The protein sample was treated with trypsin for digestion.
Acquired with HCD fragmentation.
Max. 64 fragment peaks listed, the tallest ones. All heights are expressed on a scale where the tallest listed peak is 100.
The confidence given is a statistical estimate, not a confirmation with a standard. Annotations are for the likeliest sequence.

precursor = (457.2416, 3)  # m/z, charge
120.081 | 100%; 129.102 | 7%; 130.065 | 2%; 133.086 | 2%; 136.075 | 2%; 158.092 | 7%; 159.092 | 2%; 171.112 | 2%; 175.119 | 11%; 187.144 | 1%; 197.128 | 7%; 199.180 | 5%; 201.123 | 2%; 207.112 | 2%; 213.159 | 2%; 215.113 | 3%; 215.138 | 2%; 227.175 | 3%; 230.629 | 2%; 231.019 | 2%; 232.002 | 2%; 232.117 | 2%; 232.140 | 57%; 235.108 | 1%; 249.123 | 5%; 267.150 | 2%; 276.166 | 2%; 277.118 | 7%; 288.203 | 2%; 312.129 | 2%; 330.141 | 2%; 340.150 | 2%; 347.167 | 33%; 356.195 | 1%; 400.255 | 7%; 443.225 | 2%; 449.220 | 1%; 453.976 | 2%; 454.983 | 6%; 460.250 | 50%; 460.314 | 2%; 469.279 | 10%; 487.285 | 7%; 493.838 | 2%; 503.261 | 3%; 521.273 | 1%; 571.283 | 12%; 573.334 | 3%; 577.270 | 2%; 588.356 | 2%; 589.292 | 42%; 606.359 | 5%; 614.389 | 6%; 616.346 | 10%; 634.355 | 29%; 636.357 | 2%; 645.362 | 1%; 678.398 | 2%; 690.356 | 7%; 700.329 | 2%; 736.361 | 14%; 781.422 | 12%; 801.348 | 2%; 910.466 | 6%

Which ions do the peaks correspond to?
  175.119 y1 +R
  232.140 y2 +G
  347.167 y3 +D
  460.250 y4 +I
  230.629 y4++
  589.292 y5 +E
  736.361 y6 +F
  400.255 b4
  487.285 b5 +S
  634.355 b6 +F
  781.422 b7 +F
  910.466 b8 +E
  158.092 y1-NH3
  215.113 y2-NH3
  330.141 y3-NH3
  443.225 y4-NH3
  571.283 y5-H2O
  469.279 b5-H2O
  616.346 b6-H2O
  606.359 a6
  187.144 int. TI-CO
  197.128 int. TI-H2O
  201.123 int. IS
  207.112 int. SF-CO
  215.138 int. TI
  235.108 int. SF
  249.123 int. FE-CO
  277.118 int. FE
  120.081 F immonium

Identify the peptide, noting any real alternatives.
KGTISFFEIDGR (99%)

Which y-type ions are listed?
y1, y2, y3, y4, y5 and y6.

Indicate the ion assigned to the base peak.
At m/z 120.081: F immonium, corresponding to the immonium ion of phenylalanine.